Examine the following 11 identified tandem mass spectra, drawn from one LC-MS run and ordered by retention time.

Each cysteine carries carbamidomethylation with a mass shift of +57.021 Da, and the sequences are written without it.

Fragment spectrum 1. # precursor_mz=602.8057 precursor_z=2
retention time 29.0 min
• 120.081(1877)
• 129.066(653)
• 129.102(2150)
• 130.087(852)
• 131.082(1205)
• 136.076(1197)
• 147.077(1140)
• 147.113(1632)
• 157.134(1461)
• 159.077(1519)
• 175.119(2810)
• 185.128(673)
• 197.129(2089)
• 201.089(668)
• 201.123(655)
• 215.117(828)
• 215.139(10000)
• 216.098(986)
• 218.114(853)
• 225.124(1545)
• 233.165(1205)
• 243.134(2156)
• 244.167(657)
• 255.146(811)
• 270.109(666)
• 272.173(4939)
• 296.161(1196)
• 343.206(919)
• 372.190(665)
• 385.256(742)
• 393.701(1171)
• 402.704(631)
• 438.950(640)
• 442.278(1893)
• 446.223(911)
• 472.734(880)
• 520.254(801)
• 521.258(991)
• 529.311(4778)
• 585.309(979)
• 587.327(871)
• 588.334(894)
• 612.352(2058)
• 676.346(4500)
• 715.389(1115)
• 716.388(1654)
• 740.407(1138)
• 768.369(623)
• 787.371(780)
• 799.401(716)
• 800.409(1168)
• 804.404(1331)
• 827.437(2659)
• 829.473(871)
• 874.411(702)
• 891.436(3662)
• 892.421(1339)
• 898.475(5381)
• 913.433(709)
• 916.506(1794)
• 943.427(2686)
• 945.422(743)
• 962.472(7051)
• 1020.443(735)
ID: EIASQM[Oxidation]SGLPR (near certain, 99%)
PTMs: oxidation on M6 | Elemental formula: C49H85N15O18S | Precursor neutral mass: 1203.597 Da
Marked peaks:
mz,ion
131.08,int(AS-CO)
157.13,int(IA-CO)
159.08,int(AS)
175.12,y1
185.13,int(IA)
215.14,a2
216.10,int(SQ)
225.12,b2-H2O
243.13,b2
255.15,y2-NH3
272.17,y2
296.16,b3-H2O
385.26,y3
393.70,y7-H2O²⁺
402.70,y7²⁺
442.28,y4
446.22,y8²⁺
472.73,y9-H2O²⁺
529.31,y5
676.35,y6
740.41,y7-CH4SO
787.37,y7-NH3
804.40,y7
827.44,y8-CH4SO
874.41,y8-NH3
891.44,y8
898.48,y9-CH4SO
962.47,y9

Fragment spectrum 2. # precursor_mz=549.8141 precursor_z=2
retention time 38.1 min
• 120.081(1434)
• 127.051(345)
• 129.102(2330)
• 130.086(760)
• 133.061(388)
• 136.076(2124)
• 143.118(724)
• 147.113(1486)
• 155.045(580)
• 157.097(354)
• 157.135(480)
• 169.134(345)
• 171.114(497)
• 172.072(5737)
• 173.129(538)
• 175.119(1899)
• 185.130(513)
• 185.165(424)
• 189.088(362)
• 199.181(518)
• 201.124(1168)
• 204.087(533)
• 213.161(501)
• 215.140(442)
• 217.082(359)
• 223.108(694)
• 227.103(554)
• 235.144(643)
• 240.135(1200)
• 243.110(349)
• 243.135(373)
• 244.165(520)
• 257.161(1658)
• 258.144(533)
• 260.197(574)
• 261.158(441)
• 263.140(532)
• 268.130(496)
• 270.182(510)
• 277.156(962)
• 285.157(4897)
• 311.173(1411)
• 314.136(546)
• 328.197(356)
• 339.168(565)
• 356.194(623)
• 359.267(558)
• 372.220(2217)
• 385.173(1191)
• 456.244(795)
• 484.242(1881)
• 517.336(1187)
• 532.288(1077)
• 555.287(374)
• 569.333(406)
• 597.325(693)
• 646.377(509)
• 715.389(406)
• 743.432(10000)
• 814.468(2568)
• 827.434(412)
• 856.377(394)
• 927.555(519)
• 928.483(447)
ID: GNLAPESAVLK (near certain, 99%)
PTMs: none | Elemental formula: C48H83N13O16 | Precursor neutral mass: 1097.614 Da
Marked peaks:
mz,ion
129.10,y1-H2O
130.09,y1-NH3
143.12,int(AV-CO)
147.11,y1
155.05,b2-NH3
157.14,int(LA-CO)
171.11,int(AV)
172.07,b2
185.13,int(LA)
185.17,int(VL-CO)
189.09,int(ES-CO)
213.16,int(VL)
217.08,int(ES)
227.10,int(PE)
240.14,int(SAV-H2O)
257.16,a3
258.14,int(SAV)
260.20,y2
268.13,b3-NH3
285.16,b3
314.14,int(PES)
328.20,a4
339.17,b4-NH3
356.19,b4
359.27,y3
372.22,y7²⁺
385.17,int(APES)
484.24,int(PESAV)
517.34,y5
597.33,int(PESAVL)
646.38,y6
743.43,y7
814.47,y8
927.56,y9

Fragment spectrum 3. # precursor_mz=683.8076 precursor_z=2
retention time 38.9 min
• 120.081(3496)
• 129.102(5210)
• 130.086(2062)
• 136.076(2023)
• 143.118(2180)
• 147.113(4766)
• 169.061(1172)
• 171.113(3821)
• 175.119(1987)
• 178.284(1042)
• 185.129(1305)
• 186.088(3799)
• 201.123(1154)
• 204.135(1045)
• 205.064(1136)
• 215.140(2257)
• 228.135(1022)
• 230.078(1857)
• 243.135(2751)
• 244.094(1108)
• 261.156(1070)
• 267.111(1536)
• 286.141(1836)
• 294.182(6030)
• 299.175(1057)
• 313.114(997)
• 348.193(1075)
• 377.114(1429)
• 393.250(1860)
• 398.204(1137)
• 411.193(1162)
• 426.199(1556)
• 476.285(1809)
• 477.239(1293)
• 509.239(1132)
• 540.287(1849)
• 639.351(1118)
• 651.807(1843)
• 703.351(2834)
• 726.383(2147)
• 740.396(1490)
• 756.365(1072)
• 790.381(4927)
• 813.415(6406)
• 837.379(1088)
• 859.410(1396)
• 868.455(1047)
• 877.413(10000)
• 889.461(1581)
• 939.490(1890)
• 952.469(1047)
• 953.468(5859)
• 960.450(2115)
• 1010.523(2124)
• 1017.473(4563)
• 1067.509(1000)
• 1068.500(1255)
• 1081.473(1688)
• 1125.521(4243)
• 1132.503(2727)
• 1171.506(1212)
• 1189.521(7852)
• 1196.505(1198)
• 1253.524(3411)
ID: IGDGM[Oxidation]SSYM[Oxidation]VFK (near certain, 99%)
PTMs: oxidation on M5 and oxidation on M9 | Elemental formula: C59H91N13O20S2 | Precursor neutral mass: 1365.601 Da
Marked peaks:
mz,ion
120.08,Imm-F
129.10,y1-H2O
130.09,y1-NH3
136.08,Imm-Y
143.12,a2
147.11,y1
171.11,b2
230.08,int(GDG)
286.14,b3
294.18,y2
377.11,int(GDGM[Oxidation])
393.25,y3
426.20,b5-CH4SO
476.29,y4-CH4SO
540.29,y4
639.35,y5-CH4SO
651.81,parent-CH4SO²⁺
703.35,y5
726.38,y6-CH4SO
790.38,y6
813.42,y7-CH4SO
859.41,y7-H2O
877.41,y7
960.45,y8-CH4SO
1017.47,y9-CH4SO
1081.47,y9
1132.50,y10-CH4SO
1189.52,y11-CH4SO
1196.51,y10
1253.52,y11

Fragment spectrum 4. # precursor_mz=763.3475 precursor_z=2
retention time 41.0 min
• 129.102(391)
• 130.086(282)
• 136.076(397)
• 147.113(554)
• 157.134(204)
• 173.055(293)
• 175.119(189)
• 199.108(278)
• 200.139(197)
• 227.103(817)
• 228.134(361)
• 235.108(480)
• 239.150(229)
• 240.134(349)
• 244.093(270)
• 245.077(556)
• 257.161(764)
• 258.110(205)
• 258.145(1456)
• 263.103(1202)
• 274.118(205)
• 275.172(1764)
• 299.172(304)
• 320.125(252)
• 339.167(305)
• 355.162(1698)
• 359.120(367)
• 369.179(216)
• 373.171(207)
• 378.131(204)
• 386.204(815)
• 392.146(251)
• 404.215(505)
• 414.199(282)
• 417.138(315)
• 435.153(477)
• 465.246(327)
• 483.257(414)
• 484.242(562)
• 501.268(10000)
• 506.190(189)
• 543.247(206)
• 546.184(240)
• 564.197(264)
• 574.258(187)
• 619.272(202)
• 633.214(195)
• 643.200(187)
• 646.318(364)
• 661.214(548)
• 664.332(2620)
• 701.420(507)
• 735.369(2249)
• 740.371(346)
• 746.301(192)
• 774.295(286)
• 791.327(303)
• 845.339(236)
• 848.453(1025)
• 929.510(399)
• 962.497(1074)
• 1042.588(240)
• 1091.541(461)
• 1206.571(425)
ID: GDFDENLAYPEQK (near certain, 99%)
PTMs: none | Elemental formula: C67H96N16O25 | Precursor neutral mass: 1524.680 Da
Marked peaks:
mz,ion
129.10,y1-H2O
130.09,y1-NH3
136.08,Imm-Y
147.11,y1
173.06,b2
199.11,int(PE-CO)
200.14,int(NL-CO)
227.10,int(PE)
228.13,int(NL)
235.11,int(AY)
244.09,int(EN)
245.08,int(DE)
257.16,y2-H2O
258.11,int(EQ)
258.15,y2-NH3
263.10,int(DF)
275.17,y2
299.17,int(NLA)
320.13,b3
355.16,int(PEQ)
359.12,int(DEN)
378.13,int(DFD)
386.20,y3-H2O
392.15,int(FDE)
404.22,y3
417.14,b4-H2O
435.15,b4
483.26,y4-H2O
484.24,y4-NH3
501.27,y4
506.19,int(FDEN)
546.18,b5-H2O
564.20,b5
646.32,y5-H2O
661.21,b6-NH3
664.33,y5
735.37,y6
774.30,b7-NH3
791.33,b7
845.34,b8-NH3
848.45,y7
962.50,y8
1091.54,y9
1206.57,y10

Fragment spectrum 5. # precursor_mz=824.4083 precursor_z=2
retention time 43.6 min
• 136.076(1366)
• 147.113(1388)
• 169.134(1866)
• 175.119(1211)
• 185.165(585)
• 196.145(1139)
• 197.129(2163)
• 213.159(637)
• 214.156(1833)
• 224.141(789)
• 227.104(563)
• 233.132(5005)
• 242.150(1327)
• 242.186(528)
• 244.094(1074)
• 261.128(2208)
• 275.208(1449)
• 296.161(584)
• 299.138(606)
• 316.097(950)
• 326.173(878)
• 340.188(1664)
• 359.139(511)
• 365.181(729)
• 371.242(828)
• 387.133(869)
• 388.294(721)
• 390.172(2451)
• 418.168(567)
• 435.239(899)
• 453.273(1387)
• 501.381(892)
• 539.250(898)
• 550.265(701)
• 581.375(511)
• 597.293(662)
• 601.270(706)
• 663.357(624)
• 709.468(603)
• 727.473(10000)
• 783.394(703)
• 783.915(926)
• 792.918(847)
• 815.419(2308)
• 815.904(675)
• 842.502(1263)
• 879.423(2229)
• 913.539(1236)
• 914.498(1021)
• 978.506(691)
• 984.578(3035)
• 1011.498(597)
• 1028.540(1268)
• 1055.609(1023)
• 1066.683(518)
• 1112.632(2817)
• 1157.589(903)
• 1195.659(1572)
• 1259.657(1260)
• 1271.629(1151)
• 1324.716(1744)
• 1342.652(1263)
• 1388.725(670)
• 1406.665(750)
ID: QLANENVSELDM[Oxidation]IR (near certain, 99%)
PTMs: oxidation on M12 | Elemental formula: C67H114N20O26S | Precursor neutral mass: 1646.802 Da
Marked peaks:
mz,ion
175.12,y1
214.16,a2
224.14,b2-H2O
242.15,b2
296.16,b3-NH3
371.24,y3-CH4SO
435.24,y3
539.25,b5-NH3
550.27,y4
663.36,y5
815.90,parent-NH3²⁺
879.42,y7
914.50,y8-CH4SO
978.51,y8
1028.54,y9-CH4SO
1157.59,y10-CH4SO
1271.63,y11-CH4SO
1406.67,y12

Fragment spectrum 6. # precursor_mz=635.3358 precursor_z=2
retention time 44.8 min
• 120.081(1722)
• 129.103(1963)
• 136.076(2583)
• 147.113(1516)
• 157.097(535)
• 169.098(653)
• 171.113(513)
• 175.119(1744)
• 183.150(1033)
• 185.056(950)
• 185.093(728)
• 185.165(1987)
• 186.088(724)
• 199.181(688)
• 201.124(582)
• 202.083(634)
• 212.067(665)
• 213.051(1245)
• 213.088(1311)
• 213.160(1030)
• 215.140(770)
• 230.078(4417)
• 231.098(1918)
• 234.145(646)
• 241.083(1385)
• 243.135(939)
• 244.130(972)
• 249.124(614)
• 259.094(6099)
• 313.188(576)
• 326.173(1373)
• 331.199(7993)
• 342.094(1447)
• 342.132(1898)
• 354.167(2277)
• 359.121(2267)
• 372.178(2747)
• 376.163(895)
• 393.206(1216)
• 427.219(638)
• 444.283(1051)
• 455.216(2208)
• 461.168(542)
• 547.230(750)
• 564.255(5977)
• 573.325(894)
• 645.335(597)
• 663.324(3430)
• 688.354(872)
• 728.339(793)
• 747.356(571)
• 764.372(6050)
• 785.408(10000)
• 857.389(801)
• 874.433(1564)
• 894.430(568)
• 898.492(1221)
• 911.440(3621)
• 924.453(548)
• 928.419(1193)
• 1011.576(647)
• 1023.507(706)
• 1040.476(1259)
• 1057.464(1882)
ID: EELLPDELPSK (near certain, 99%)
PTMs: none | Elemental formula: C56H92N12O21 | Precursor neutral mass: 1268.657 Da
Marked peaks:
mz,ion
129.10,y1-H2O
147.11,y1
231.10,a2
234.15,y2
241.08,b2-H2O
259.09,b2
313.19,y3-H2O
326.17,int(LPD)
331.20,y3
342.13,int(PDE)
354.17,b3-H2O
372.18,b3
393.21,y7²⁺
427.22,int(ELPS)
444.28,y4
455.22,int(LPDE)
573.33,y5
688.35,y6
785.41,y7
898.49,y8
1011.58,y9

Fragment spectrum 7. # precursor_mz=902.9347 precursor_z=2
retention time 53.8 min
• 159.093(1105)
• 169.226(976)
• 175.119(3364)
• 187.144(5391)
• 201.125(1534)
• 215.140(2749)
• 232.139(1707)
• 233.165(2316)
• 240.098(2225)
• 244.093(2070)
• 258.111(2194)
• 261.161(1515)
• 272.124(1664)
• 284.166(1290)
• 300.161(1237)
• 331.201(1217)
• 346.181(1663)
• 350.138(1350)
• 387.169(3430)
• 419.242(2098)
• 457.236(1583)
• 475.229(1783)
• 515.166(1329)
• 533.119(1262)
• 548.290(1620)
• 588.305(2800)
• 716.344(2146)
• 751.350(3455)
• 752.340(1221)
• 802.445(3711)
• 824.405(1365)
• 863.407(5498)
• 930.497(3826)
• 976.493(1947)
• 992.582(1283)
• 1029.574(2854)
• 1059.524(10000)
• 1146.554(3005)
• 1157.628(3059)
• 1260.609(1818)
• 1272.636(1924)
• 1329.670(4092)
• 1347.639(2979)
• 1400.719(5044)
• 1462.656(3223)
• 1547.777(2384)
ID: TIQDSNSPVWEEPFR (near certain, 99%)
PTMs: none | Elemental formula: C80H117N21O27 | Precursor neutral mass: 1803.855 Da
Marked peaks:
mz,ion
159.09,Imm-W
175.12,y1
187.14,a2
215.14,b2
419.24,y3
548.29,y4
863.41,y6
1059.52,y8
1146.55,y9
1260.61,y10
1347.64,y11
1462.66,y12

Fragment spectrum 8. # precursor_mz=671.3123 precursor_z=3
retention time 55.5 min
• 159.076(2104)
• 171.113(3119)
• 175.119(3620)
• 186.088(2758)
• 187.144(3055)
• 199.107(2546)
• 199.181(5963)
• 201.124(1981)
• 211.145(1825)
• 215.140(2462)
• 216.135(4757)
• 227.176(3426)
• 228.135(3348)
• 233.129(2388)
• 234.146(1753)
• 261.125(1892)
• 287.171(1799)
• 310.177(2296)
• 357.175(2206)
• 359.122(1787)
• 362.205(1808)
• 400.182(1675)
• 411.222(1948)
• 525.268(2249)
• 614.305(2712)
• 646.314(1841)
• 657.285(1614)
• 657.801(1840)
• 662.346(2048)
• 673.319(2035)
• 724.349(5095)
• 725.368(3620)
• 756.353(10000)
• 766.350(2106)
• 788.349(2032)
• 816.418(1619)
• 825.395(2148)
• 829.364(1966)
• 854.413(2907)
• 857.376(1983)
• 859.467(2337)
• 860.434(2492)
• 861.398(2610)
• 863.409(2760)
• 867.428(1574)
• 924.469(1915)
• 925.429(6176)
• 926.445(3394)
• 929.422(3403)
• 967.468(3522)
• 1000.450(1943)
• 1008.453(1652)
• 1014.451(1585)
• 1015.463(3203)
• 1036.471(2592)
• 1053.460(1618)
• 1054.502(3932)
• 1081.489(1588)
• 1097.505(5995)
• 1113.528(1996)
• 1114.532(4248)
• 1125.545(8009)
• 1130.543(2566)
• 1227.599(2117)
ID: LGQSDPTM[Oxidation]LQHDFDTYK (very likely, 90%)
PTMs: oxidation on M8 | Elemental formula: C87H130N22O31S | Precursor neutral mass: 2010.915 Da
Marked peaks:
mz,ion
171.11,b2
310.18,y2
411.22,y3
657.29,y10²⁺
673.32,y5
724.35,y12-CH4SO²⁺
756.35,y12²⁺
788.35,y6
857.38,y14²⁺
1053.46,y8

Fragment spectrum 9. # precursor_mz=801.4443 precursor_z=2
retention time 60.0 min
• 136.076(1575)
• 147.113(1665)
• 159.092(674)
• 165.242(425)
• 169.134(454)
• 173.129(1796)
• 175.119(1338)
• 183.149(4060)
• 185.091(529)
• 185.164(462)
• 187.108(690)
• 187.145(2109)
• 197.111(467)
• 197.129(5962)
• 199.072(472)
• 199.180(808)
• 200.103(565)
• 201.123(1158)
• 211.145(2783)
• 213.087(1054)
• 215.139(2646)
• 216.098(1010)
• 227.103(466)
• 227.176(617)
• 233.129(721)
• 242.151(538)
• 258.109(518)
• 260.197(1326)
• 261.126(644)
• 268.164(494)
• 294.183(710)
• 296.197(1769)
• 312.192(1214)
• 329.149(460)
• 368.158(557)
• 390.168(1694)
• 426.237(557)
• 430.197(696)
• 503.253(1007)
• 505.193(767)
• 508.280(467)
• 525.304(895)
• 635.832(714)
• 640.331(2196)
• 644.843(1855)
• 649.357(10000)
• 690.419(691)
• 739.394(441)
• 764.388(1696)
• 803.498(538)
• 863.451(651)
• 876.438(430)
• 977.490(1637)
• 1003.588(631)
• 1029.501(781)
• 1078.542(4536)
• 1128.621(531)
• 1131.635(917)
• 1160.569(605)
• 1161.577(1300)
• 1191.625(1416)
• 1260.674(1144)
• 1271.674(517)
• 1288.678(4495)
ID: ITVPLTNVDPYELK (near certain, 99%)
PTMs: none | Elemental formula: C74H120N16O23 | Precursor neutral mass: 1600.874 Da
Marked peaks:
mz,ion
136.08,Imm-Y
147.11,y1
173.13,int(TV-CO)
183.15,int(PL-CO)
185.09,int(DP-CO)
187.15,a2
197.13,b2-H2O
201.12,int(TV)
211.15,int(PL)
213.09,int(DP)
215.14,b2
216.10,int(TN)
233.13,int(PY-CO)
260.20,y2
261.13,int(PY)
294.18,int(PLT-H2O)
296.20,b3-H2O
312.19,int(PLT)
390.17,int(PYE)
426.24,int(PLTN)
430.20,int(TNVD)
503.25,int(PYEL)
505.19,int(DPYE)
525.30,int(PLTNV)
635.83,y11-H2O²⁺
640.33,int(PLTNVD)
644.84,y11²⁺
649.36,y5
764.39,y6
863.45,y7
977.49,y8
1078.54,y9
1191.63,y10
1288.68,y11

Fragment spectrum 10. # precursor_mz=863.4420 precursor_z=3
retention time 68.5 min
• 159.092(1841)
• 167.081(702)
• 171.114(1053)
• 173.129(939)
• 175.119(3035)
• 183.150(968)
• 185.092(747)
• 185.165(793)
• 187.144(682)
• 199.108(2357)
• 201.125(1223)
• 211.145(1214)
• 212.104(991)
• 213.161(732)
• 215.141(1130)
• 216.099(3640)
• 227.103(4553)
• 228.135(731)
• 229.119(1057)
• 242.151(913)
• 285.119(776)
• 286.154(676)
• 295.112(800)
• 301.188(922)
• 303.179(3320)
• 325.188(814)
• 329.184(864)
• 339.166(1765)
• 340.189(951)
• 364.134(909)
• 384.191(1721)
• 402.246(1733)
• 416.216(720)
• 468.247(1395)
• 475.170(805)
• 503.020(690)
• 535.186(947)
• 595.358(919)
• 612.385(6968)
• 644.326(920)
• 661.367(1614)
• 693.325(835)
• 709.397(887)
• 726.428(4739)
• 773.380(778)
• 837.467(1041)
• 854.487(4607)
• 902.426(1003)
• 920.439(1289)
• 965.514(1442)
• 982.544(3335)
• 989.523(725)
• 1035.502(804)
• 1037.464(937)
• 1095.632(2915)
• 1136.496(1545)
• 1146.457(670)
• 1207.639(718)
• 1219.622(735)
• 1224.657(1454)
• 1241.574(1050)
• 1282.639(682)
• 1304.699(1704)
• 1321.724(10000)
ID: SGALSVEEFM[Oxidation]SLPELQQNPLVQR (near certain, 99%)
PTMs: oxidation on M10 | Elemental formula: C112H182N30O38S | Precursor neutral mass: 2587.304 Da
Marked peaks:
mz,ion
173.13,int(LS-CO)
175.12,y1
183.15,int(LP-CO)
185.17,int(LV-CO)
199.11,int(PE-CO)
201.13,int(LS)
211.15,int(LP)
212.10,int(NP)
213.16,int(LV)
216.10,b3
227.10,int(PE)
228.14,int(VQ)
229.12,int(VE)
242.15,int(LQ)
286.15,y2-NH3
295.11,int(FM[Oxidation])
301.19,a4
303.18,y2
325.19,int(NPL)
329.18,b4
340.19,int(LPE)
402.25,y3
416.22,b5
468.25,int(PELQ)
595.36,y5-NH3
612.39,y5
644.33,b7
661.37,y11²⁺
709.40,y6-NH3
726.43,y6
837.47,y7-NH3
854.49,y7
902.43,b9-H2O
920.44,b9
965.51,y8-NH3
982.54,y8
1095.63,y9
1136.50,b11-H2O
1207.64,y10-NH3
1304.70,y11-NH3
1321.72,y11

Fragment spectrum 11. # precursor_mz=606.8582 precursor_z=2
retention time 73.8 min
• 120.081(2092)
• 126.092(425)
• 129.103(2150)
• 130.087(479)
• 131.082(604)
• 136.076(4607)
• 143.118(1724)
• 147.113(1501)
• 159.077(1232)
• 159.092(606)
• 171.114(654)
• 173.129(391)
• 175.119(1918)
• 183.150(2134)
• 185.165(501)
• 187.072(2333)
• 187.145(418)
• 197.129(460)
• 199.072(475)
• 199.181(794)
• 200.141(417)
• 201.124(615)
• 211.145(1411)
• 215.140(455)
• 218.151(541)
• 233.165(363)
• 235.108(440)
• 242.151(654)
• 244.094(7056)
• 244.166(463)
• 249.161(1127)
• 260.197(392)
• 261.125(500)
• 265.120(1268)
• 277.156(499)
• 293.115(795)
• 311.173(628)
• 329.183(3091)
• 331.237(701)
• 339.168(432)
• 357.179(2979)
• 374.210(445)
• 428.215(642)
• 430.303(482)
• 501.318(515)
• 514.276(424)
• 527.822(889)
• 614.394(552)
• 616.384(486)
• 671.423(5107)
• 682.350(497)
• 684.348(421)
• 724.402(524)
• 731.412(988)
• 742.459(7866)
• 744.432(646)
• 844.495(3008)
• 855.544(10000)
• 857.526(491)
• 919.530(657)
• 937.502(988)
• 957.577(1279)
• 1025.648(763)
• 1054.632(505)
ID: SAPLLDWVLAK (near certain, 99%)
PTMs: none | Elemental formula: C58H93N13O15 | Precursor neutral mass: 1211.702 Da
Marked peaks:
mz,ion
129.10,y1-H2O
130.09,y1-NH3
131.08,a2
147.11,y1
159.08,b2
159.09,Imm-W
200.14,y2-H2O
201.12,y2-NH3
218.15,y2
331.24,y3
430.30,y4
527.82,y9²⁺
616.38,y5
731.41,y6
844.50,y7
957.58,y8
1054.63,y9

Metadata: The proteins underwent trypsin digestion. Instrument for these spectra: Orbitrap Fusion Lumos.